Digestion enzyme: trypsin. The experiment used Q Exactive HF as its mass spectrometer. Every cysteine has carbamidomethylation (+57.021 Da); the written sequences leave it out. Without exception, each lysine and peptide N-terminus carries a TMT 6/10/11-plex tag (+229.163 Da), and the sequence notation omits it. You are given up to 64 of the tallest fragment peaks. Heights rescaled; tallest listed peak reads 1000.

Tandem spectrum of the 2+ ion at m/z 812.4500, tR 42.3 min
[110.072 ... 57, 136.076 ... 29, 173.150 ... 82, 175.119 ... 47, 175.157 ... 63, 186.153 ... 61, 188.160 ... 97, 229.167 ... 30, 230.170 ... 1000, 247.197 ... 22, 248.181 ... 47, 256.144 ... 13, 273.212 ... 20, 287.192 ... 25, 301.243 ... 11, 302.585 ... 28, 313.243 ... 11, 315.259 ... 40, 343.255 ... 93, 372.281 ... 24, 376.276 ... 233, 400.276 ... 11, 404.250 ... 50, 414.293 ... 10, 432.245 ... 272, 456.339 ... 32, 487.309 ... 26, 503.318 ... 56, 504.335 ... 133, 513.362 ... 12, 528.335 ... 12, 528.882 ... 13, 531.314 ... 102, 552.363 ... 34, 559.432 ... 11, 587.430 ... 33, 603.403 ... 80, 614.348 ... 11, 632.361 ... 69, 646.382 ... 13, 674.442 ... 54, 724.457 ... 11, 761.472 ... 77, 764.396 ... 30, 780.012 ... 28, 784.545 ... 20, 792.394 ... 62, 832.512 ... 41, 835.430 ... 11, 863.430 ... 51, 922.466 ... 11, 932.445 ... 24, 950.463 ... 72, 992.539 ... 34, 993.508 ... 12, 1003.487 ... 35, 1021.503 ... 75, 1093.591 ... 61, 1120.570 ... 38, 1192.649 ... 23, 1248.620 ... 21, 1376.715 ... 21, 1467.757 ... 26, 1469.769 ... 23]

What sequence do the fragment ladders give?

A neutral mass of 1622.885 Da follows from the precursor at m/z 812.4500 with charge 2+.

y series (read from the C-terminus; start 19.018, water plus a proton):
y1 376.276: +357.258 = K(+229.16)
y2 504.335: +128.059 = Q
y3 603.403: +99.068 = V
y4 674.442: +71.039 = A
y5 761.472: +87.030 = S
y6 832.512: +71.040 = A
y7 992.539: +160.027 = C(+57.02)
y8 1093.591: +101.052 = T
y9 1192.649: +99.058 = V
From the final y ion to the full peptide (MH+): 431.24 = tentatively A + M, or T + T, after taking off the terminal +229.16, order unknown

b ladder as read from the N-terminus, with a proton (1.007) as the base:
b 432.245: +431.238 = tentatively A + M, or D + S, after taking off the terminal +229.16, order unknown
b 531.314: +99.069 = V
b 632.361: +101.047 = T
b 792.394: +160.033 = C(+57.02)
b 863.430: +71.036 = A
b 950.463: +87.033 = S
b 1021.503: +71.040 = A
b 1120.570: +99.067 = V
b 1248.620: +128.050 = Q
End of the b ladder to MH+ - H2O: 357.26 = K(+229.16)

Together the steps give [431.238 Da]VTCASAVQK, with each open stretch written as its mass.

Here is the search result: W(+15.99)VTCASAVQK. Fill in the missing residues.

431.238 Da is (+229.16)-W(+15.99), whose residues add up to 431.237.
Its calculated mass is 1622.886 Da, and the precursor gives 1622.885.

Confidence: high
Fragment assignments: 376.276 -> y1 | 504.335 -> y2 | 603.403 -> y3 | 674.442 -> y4 | 761.472 -> y5 | 832.512 -> y6 | 992.539 -> y7 | 1093.591 -> y8 | 1192.649 -> y9 | 432.245 -> b1 | 531.314 -> b2 | 632.361 -> b3 | 792.394 -> b4 | 863.430 -> b5 | 950.463 -> b6 | 1021.503 -> b7 | 1120.570 -> b8 | 1248.620 -> b9 | 487.309 -> y2-NH3 | 614.348 -> b3-H2O | 932.445 -> b6-H2O | 1003.487 -> b7-H2O | 404.250 -> a1 | 503.318 -> a2 | 764.396 -> a4 | 835.430 -> a5 | 922.466 -> a6 | 993.508 -> a7 | 230.170 -> whole tag